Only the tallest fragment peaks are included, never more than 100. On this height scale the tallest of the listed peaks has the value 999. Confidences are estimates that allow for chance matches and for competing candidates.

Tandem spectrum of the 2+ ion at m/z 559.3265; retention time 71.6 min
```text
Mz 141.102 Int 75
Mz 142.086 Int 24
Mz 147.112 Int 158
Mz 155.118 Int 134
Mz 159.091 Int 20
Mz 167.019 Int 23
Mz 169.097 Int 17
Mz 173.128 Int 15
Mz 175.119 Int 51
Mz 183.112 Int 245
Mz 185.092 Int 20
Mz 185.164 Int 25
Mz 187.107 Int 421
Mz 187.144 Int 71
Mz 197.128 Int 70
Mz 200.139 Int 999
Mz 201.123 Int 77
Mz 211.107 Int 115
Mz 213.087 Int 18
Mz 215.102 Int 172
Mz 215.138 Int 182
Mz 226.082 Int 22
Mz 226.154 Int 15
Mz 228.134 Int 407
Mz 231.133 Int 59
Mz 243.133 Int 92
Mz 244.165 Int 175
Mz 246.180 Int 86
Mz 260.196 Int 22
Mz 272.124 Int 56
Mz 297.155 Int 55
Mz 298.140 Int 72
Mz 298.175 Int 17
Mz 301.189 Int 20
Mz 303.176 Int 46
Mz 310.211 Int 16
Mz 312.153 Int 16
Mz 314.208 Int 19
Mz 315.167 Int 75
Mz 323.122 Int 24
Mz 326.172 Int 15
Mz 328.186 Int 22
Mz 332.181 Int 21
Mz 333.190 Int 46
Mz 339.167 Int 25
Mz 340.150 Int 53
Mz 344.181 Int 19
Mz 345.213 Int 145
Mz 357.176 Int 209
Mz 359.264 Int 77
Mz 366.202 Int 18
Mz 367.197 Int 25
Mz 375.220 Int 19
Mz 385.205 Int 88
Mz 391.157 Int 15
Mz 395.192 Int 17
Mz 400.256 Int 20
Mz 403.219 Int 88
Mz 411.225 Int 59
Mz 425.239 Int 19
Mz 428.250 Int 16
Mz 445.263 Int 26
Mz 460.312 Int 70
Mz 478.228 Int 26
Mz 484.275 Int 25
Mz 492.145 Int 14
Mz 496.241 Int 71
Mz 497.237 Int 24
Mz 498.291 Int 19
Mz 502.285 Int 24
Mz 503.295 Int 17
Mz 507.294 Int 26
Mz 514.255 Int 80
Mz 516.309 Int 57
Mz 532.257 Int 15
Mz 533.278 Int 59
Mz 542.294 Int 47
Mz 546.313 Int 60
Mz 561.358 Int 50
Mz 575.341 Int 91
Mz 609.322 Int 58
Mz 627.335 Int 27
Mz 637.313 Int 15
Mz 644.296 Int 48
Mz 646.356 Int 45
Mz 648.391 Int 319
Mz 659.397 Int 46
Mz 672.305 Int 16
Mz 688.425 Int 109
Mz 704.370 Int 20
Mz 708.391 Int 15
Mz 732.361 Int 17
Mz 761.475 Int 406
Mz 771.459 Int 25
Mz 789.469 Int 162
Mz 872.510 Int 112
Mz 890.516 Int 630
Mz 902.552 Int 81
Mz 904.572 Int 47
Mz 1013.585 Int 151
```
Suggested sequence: NLELSTTLVK (99%)
Mods: none; Calculated monoisotopic mass: 1116.6390 Da; Precursor error: -0.5 ppm; Matched intensity: 55%; Cleavages seen: 8 of 9; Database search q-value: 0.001
Peaks accounted for:
y(1): 147.112
internal LS-28: 173.128
internal LS-18: 183.112
internal TL-28: 187.144
internal TL-18: 197.128
a(2): 200.139
internal LS: 201.123
b(2)-17: 211.107
internal TL: 215.138
b(2): 228.134
internal LE: 243.133
y(2): 246.180
internal TLV: 314.208
b(3)-18: 339.167
b(3)-17: 340.150
b(3): 357.176
y(3): 359.264
internal LSTT: 403.219
y(4): 460.312
y(5): 561.358
y(6): 648.391
y(7): 761.475
y(8)-18: 872.510
y(8): 890.516

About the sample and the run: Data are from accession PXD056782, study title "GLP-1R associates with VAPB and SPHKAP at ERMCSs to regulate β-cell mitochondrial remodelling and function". Origin (species): Rattus norvegicus. The study asks how the activated GLP-1 receptor in pancreatic beta cells links to mitochondrial remodelling. Anti-FLAG co-immunoprecipitates from rat INS-1 832/3 cells stably expressing SNAP/FLAG-tagged human GLP-1R were analysed by label-free LC-MS/MS to define receptor interactors under vehicle versus brief agonist stimulation. Recorded for this sample: material: beta cell line (insulinoma cells); extract: anti-FLAG co-immunoprecipitate, on-bead tryptic digest. Proteins were subjected to digestion with trypsin. MS/MS on Q Exactive, fragmentation by HCD.